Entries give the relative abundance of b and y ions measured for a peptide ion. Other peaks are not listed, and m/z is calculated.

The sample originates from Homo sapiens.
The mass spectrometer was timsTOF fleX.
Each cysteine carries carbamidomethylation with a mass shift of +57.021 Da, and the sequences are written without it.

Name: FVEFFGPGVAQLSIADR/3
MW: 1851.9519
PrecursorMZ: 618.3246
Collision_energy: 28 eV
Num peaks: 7
873.48 100 y8
881.42 98 b8
972.55 52 y9
980.49 36 b9
1029.57 36 y10
1051.52 36 b10
1179.58 37 b11

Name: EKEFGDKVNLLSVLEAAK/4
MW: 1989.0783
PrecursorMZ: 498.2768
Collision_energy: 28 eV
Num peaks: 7
534.26 27 b4
830.50 20 y8
933.47 100 b8
943.58 69 y9
1047.51 49 b9
1057.63 43 y10
1160.59 24 b10

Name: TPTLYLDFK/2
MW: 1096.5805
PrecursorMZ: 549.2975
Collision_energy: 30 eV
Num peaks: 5
798.44 39 y6
804.41 10 b7
899.49 100 y7
951.48 48 b8
996.54 41 y8

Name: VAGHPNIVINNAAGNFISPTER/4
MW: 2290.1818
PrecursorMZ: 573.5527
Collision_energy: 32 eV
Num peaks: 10
565.31 17 b11++
795.41 35 b16++
849.45 18 y7
858.46 48 y16++
901.53 17 b9
963.49 17 y8
1015.57 17 b10
1020.51 100 y9
1091.55 40 y10
1129.61 40 b11

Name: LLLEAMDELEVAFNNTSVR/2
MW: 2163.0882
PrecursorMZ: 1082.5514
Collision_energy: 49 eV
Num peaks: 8
837.42 4 y7
908.46 15 y8
915.45 29 b8
1007.53 100 y9
1028.53 17 b9
1136.57 25 y10
1157.58 9 b10
1249.65 10 y11

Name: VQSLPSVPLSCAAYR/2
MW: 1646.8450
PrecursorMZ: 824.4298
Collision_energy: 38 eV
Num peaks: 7
640.29 48 y5
840.40 40 y7
921.54 76 b9
937.46 47 y8
1036.52 48 y9
1123.56 35 y10
1220.61 100 y11

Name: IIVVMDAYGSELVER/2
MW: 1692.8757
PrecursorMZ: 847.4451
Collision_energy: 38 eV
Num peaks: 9
789.41 19 y7
905.48 11 b8
952.47 100 y8
962.50 31 b9
1023.51 65 y9
1049.53 22 b10
1138.54 25 y10
1269.58 34 y11
1368.65 11 y12

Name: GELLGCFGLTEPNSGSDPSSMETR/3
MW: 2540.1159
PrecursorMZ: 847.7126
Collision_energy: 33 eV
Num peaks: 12
807.37 62 y7
882.89 88 y17++
922.39 45 y8
947.47 39 b9
956.42 60 y18++
1009.43 58 y9
1036.44 52 y19++
1048.51 100 b10
1064.95 62 y20++
1066.45 39 y10
1153.48 25 y11
1177.56 17 b11

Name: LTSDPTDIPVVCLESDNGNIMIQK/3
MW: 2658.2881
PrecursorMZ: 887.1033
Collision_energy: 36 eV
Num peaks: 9
843.41 10 b8
908.95 61 y16++
917.49 40 y8
940.46 10 b9
1023.01 100 y18++
1032.51 25 y9
1039.53 65 b10
1119.55 9 y10
1138.60 9 b11

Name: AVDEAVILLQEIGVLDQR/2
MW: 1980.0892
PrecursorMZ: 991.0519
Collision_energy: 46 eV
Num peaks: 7
698.37 12 b7
924.54 46 b9
929.51 46 y8
1052.60 30 b10
1057.56 100 y9
1181.64 13 b11
1678.93 39 b16

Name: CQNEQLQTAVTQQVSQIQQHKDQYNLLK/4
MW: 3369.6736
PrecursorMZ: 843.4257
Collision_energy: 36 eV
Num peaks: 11
532.18 33 b4
871.96 32 y14++
921.50 33 y15++
985.53 100 y16++
1002.43 39 b8
1049.56 29 y17++
1073.47 11 b9
1100.08 39 y18++
1149.61 47 y19++
1158.63 16 y9
1172.54 44 b10

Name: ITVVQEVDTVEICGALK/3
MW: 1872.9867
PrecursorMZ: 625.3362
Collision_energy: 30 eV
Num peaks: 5
884.47 29 b8
889.48 32 y8
985.52 100 b9
990.53 42 y9
1105.56 71 y10

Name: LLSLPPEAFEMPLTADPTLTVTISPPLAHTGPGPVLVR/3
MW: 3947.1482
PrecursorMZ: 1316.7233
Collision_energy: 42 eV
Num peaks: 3
968.55 21 b9
1313.77 100 y13
1325.68 69 b12